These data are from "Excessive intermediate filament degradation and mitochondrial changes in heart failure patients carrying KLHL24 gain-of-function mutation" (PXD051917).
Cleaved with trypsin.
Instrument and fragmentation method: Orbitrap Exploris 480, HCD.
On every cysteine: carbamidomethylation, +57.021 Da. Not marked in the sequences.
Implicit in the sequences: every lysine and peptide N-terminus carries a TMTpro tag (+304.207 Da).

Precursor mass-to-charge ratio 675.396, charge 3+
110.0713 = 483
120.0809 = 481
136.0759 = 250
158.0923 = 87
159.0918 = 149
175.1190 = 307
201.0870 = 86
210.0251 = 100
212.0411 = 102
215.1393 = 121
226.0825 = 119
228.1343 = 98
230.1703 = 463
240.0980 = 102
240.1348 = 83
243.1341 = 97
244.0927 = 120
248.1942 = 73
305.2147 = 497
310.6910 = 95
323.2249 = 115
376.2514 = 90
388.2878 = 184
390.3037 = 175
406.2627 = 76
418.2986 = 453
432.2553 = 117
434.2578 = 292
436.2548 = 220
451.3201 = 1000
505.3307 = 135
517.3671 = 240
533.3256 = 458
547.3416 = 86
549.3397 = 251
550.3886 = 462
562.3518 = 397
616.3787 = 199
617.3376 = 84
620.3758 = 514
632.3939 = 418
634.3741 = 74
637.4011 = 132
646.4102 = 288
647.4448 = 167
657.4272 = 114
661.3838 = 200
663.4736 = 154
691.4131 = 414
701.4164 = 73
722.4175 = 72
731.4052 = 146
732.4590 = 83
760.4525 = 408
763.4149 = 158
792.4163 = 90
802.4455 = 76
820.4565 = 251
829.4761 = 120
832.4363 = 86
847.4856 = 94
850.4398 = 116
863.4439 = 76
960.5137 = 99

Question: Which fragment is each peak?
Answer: y1 +K (451.32), y2 +V (550.39), y3 +I (663.47), b1 +M (436.25), b2 +I (549.34), b3 +A (620.38), b4 +A (691.41), b5 +E (820.46), b5-18 (802.45), cleaved tag (305.21)

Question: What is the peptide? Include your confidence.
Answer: MIAAEQGNLEIVK (confidence 99%)
Further peaks fit a co-eluting peptide: LVENMSSGTADALGLSR (3+, m/z 675.69): y1 (175.12), y4 (432.26), b2 (517.37), y6 (616.38), b3 (646.41), y7 (731.41), b4 (760.45), y10 (960.51)